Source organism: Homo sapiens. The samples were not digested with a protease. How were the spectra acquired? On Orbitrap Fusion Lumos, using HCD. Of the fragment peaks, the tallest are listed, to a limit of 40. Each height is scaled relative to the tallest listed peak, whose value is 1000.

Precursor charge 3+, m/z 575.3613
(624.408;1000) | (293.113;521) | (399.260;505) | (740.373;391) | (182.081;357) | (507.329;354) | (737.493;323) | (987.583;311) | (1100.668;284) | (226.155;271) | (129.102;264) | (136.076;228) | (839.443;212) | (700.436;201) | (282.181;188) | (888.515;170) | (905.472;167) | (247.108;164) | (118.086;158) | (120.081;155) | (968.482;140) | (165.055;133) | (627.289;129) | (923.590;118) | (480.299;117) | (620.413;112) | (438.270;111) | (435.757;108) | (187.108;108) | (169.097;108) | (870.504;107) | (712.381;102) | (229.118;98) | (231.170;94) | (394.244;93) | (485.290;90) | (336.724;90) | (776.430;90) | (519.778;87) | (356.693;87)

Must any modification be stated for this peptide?
Negative.

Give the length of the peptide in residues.
Residue count: 17.

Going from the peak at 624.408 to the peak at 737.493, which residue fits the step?
A residue mass of 113.084, that of leucine or isoleucine (L/I), matches the observed gap of 113.085.

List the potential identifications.
KGKATTITSVLPKPALV 0.99

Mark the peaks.
118.086 (y1), 169.097 (b2-NH3), 187.108 (internal SV), 226.155 (internal PK), 231.170 (y2), 282.181 (internal PAL), 394.244 (internal PKPA), 399.260 (y4), 435.757 (b9-H2O++), 485.290 (b10-H2O++), 507.329 (internal PKPAL), 624.408 (y6), 700.436 (b7), 737.493 (y7), 870.504 (b9-H2O), 888.515 (b9), 923.590 (y9), 987.583 (b10), 1100.668 (b11)
Another precursor seems to contribute: FLHDNIVEY, 2+, precursor 575.28. Ions: 182.081 (y1), 627.289 (b5), 740.373 (b6), 839.443 (b7), 968.482 (b8)